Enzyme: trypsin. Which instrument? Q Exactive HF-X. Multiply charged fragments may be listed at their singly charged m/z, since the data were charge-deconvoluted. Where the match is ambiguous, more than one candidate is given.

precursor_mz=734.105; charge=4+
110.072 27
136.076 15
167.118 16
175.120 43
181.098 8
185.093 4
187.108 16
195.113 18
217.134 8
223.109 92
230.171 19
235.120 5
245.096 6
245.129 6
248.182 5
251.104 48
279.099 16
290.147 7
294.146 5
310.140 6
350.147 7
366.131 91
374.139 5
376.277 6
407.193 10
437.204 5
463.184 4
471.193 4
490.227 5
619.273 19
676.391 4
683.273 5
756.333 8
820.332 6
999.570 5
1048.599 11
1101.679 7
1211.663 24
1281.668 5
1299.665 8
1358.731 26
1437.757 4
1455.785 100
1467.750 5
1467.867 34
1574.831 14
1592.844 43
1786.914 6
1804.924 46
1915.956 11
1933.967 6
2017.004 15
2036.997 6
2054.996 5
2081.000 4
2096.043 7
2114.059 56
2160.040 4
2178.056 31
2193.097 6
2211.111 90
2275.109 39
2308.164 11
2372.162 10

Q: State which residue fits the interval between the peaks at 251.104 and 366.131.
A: For a gap of 115.027, the match is aspartate (D), with residue mass 115.027.

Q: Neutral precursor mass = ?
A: 2932.391 Da, obtained as 4 × (m/z − 1.00728).

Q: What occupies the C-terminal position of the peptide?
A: It is arginine (R).

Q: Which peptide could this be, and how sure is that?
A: SYDVPPPPM[Oxidation]EPDHPFYSNISK[TMT6plex]DR
Confidence in the match: fairly confident, 85%
Close rivals: SYDVPPPP[Oxidation]MEPDHPFYSNISK[TMT6plex]DR - doubtful, 10%
The fragments leave the site open.

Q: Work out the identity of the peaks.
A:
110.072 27 immonium H
136.076 15 immonium Y
167.118 16 internal-PP-CO
175.120 43 y1
181.098 8 ?
185.093 4 ?
187.108 16 ?
195.113 18 internal-PP
217.134 8 internal-PF-CO
223.109 92 a2
230.171 19 whole tag
235.120 5 internal-HP
245.096 6 internal-PM[Oxidation]
245.129 6 internal-PF
248.182 5 ?
251.104 48 b2
279.099 16 internal-YD
290.147 7 y2
294.146 5 ?
310.140 6 ?
350.147 7 internal-PDH
366.131 91 b3
374.139 5 internal-PM[Oxidation]E
376.277 6 ?
407.193 10 ?
437.204 5 ?
463.184 4 ?
471.193 4 internal-PPM[Oxidation]E
490.227 5 ?
619.273 19 ?
676.391 4 ?
683.273 5 internal-PPM[Oxidation]EPD
756.333 8 ?
820.332 6 ?
999.570 5 ?
1048.599 11 y7
1101.679 7 ?
1211.663 24 y8
1281.668 5 ?
1299.665 8 ?
1358.731 26 y9
1437.757 4 ?
1455.785 100 y10
1467.750 5 ?
1467.867 34 ?
1574.831 14 y11-H2O
1592.844 43 y11
1786.914 6 y13-H2O
1804.924 46 y13
1915.956 11 y14-H2O
1933.967 6 y14
2017.004 15 y15-CH4SO
2036.997 6 ?
2054.996 5 ?
2081.000 4 y15
2096.043 7 ?
2114.059 56 y16-CH4SO
2160.040 4 y16-H2O
2178.056 31 y16
2193.097 6 ?
2211.111 90 y17-CH4SO
2275.109 39 y17
2308.164 11 y18-CH4SO
2372.162 10 y18

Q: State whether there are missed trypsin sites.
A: Yes, 1; the enzyme did not cut after K21.